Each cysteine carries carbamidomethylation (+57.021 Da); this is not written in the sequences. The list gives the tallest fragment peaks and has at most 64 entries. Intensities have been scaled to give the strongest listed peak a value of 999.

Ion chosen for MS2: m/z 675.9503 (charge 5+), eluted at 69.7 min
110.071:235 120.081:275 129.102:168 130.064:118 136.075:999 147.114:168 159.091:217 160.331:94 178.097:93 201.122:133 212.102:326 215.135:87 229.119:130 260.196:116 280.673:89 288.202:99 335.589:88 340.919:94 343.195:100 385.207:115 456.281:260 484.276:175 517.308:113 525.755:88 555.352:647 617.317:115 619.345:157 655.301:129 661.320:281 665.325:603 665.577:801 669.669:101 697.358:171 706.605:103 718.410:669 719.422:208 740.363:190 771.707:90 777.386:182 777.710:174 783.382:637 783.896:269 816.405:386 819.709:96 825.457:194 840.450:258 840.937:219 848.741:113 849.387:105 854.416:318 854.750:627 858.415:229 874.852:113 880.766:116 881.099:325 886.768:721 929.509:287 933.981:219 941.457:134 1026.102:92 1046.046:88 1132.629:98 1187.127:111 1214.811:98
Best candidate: VKDIVYPNVEESHWLSSLESTHWLEHIK [strong, 90%]
Mods: none
Precursor mass error: +6.4 ppm
Explained intensity: 56%
Source protein: Myotubularin (MTM1, Q13496)
Species: Homo sapiens
Peak identities:
136.075: Imm-Y
886.768: y22+++
718.410: b6
555.352: b5
783.382: y19+++
854.750: y21+++ isotope
816.405: y20+++
212.102: internal PN
854.416: y21+++
929.509: b8
783.896: y13++
456.281: b4
840.450: y14++
110.071: Imm-H
159.091: Imm-W
825.457: y6
740.363: y18+++
697.358: y17+++
147.114: y1
129.102: y1-H2O
201.122: internal LS
229.119: internal DI
260.196: y2
343.195: b3
771.707: b20+++

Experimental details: Sample: Homo sapiens. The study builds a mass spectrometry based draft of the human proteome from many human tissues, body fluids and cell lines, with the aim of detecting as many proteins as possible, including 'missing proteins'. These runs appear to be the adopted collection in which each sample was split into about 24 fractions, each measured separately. Digestion enzyme: trypsin. MS/MS fragmentation: HCD.